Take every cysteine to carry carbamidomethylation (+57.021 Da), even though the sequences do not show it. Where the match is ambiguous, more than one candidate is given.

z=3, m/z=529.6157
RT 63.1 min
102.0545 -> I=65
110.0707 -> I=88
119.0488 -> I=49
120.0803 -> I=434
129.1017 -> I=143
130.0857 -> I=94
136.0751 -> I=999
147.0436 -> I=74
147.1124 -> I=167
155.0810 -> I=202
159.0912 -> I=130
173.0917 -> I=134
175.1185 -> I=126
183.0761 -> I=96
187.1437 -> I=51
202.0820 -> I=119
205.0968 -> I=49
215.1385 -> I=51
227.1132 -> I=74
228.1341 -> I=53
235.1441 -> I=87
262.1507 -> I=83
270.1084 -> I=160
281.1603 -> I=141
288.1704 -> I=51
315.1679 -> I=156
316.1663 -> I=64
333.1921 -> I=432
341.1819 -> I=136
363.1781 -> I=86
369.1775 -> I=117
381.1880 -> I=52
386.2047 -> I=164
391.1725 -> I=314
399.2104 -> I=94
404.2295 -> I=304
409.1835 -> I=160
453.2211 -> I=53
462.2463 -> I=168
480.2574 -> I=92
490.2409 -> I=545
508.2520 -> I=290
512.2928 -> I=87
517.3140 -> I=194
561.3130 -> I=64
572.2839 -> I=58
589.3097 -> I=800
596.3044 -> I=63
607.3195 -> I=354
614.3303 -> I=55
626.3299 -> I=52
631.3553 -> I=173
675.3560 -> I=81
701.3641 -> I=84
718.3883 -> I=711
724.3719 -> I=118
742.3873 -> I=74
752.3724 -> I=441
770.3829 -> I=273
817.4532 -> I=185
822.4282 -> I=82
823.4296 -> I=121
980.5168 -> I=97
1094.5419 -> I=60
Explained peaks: a1 at 102.0545, immonium H at 110.0707, y1-H2O at 129.1017, y1-NH3 at 130.0857, immonium Y at 136.0751, y1 at 147.1124, immonium W at 159.0912, a2 at 173.0917, b2-H2O at 183.0761, int SN at 202.0820, b4^2 at 205.0968, int NL at 228.1341, int SNL at 315.1679, y2-NH3 at 316.1663, y2 at 333.1921, a4 at 381.1880, int SNLA at 386.2047, b4-H2O at 391.1725, y3 at 404.2295, b4 at 409.1835, a5 at 480.2574, b5-H2O at 490.2409, b5 at 508.2520, y4 at 517.3140, b6-H2O at 589.3097, b6 at 607.3195, y5-NH3 at 614.3303, y5 at 631.3553, y6-NH3 at 701.3641, y6 at 718.3883, a7 at 742.3873, b7-H2O at 752.3724, b7 at 770.3829, y7 at 817.4532, y8 at 980.5168
What it could be:
  EAAHVVYVSNLAWK, 99%
Calculated monoisotopic mass: 1585.8253 Da
Error: -0.0 ppm
Explained intensity: 73%
Bonds covered: 10 of 13
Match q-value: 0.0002
Species: Pisum sativum
Measured neutral mass: 1585.825 Da
Order not fixed by the main ion series: E1-H4

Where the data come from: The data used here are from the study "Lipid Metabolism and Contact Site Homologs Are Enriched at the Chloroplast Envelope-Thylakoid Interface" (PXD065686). Species: Lathyrus oleraceus. Digestion protease: trypsin. Spectra were acquired on Orbitrap Eclipse.